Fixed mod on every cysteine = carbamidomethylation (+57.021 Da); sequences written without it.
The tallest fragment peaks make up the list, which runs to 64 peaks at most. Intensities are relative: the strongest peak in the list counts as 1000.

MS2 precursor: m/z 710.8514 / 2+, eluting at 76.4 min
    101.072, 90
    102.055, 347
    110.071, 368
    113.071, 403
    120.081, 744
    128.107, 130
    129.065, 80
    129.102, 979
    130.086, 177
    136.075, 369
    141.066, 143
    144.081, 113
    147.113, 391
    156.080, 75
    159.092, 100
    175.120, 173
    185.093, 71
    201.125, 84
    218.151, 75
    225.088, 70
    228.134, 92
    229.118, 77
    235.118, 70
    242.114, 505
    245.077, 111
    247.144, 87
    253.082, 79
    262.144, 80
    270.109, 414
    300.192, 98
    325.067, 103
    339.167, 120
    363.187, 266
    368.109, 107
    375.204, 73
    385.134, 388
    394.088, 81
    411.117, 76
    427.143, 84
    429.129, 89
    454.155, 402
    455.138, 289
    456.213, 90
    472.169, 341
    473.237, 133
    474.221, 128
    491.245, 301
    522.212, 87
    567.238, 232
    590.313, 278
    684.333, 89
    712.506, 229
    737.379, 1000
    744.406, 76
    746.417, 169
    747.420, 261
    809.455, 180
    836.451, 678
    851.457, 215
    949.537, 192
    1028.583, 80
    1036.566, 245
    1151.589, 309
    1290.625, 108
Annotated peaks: immonium Q (101.072); immonium E (102.055); a1 (113.071); immonium F (120.081); y1-H2O (129.102); y1-NH3 (130.086); b1 (141.066); y1 (147.113); SL internal (201.125); VQ internal (228.134); a2 (242.114); ED internal (245.077); VF internal (247.144); b2-NH3 (253.082); y2 (262.144); b2 (270.109); SLV internal (300.192); y3 (363.187); b3-NH3 (368.109); FVQ internal (375.204); b3 (385.134); b4-H2O (454.155); b4-NH3 (455.138); b4 (472.169); y4-H2O (473.237); y4-NH3 (474.221); y4 (491.245); b5-H2O (567.238); y5 (590.313); y6 (737.379); y7 (836.451); y8 (949.537); y9 (1036.566); y10 (1151.589)
Best hit: (+26)-NEDSLVFVQTDK (85%)
Theoretical neutral mass: 1419.6882 Da | Explained intensity: 72% | Cleavages seen: 11 of 11 | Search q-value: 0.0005 | Taxon: Homo sapiens | Residues the ladder does not order: none

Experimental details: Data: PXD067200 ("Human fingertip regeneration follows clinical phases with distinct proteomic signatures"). The sample material stems from Homo sapiens. Conditions of this sample: material: wound fluid; clinical group: fingertip amputation wound; treatment: silicone finger cap. The proteins had been digested by trypsin. Spectrometer: Q Exactive HF.